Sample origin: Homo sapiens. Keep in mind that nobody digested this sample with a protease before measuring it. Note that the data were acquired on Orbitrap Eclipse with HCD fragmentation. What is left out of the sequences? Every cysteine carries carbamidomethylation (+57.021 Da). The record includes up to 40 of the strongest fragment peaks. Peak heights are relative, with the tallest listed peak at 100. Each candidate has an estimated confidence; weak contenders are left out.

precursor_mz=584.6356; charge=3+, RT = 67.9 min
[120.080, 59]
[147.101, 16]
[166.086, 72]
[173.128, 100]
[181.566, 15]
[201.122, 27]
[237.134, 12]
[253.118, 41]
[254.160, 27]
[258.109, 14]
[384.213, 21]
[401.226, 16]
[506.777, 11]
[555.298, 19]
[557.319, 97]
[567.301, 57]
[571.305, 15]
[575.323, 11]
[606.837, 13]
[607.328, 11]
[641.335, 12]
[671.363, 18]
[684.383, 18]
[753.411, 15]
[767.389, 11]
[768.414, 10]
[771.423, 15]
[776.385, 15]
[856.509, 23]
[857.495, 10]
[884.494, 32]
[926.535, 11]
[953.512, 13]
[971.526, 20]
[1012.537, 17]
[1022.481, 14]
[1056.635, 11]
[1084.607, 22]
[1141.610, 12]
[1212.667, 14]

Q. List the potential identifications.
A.
- SLPRFPSVSLQEASSF 99%

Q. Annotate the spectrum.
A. [(120.080, "F immonium"), (166.086, "y1"), (173.128, "a2"), (201.122, "b2"), (253.118, "y2"), (254.160, "internal PR"), (258.109, "internal QE"), (384.213, "b7-H2O²⁺"), (401.226, "internal PRF"), (606.837, "b11²⁺"), (671.363, "b12²⁺"), (684.383, "internal PRFPSV"), (767.389, "y14-H2O²⁺"), (776.385, "y14²⁺"), (884.494, "b8"), (953.512, "b9-H2O"), (971.526, "b9"), (1084.607, "b10"), (1212.667, "b11")]

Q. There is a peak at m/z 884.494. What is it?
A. The ion b8 accounts for m/z 884.494: the first 8 residues (SLPRFPSV), charge 1+.

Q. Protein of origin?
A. Proline-rich protein 4 (PRR4, Q16378), residues 103 to 118.

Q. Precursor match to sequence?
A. Calculation gives m/z 584.6369, hence an error of -2.3 ppm.

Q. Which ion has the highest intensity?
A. m/z 173.128 corresponds to a2, i.e. the first 2 residues (SL), charge 1+, minus CO.